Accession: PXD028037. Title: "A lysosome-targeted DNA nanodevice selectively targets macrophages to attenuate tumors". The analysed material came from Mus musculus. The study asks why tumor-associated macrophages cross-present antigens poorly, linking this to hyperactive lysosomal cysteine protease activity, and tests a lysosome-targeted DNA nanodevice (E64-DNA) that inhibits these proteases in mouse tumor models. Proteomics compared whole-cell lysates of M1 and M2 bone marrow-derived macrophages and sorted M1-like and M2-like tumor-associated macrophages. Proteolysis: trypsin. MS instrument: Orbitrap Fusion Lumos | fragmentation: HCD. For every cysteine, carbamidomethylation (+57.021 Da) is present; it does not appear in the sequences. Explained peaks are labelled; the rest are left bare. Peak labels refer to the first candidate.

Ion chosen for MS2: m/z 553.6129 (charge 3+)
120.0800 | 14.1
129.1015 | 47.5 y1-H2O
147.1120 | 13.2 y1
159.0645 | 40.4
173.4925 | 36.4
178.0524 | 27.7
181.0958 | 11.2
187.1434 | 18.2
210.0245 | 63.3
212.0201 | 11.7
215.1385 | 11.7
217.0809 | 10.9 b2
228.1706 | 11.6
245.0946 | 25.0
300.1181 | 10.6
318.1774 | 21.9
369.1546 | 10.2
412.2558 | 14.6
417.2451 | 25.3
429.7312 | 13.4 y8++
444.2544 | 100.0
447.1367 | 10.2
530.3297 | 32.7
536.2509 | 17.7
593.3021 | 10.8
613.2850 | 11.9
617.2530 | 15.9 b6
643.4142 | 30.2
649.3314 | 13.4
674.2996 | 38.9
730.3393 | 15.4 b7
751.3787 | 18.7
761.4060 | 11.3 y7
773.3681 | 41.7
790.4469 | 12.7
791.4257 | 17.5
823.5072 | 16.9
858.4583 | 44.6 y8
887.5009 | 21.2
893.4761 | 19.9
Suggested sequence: TDAQSNLAPSDLAEVK [0.90]
Modified residues: none; Chemical formula: C69H115N19O28; Theoretical neutral mass: 1657.8159 Da; Error: +0.6 ppm; Cleavages seen: 6 of 15; Protein match: E3 ubiquitin-protein ligase RNF213 (Rnf213, E9Q555); Protein positions: 176-191; Observed mass: 1657.817 Da; Residues the ladder does not order: T1-D2, A3-N6, S10-V15
Likely also present: VKDTDDVPM(ox)ILVGNK, 3+, precursor 553.96. Ions: b2 228.1706, y3 318.1774, y4 417.2451, y5 530.3297, y6 643.4142, b6 674.2996, b7 773.3681, y7 790.4469, y8 887.5009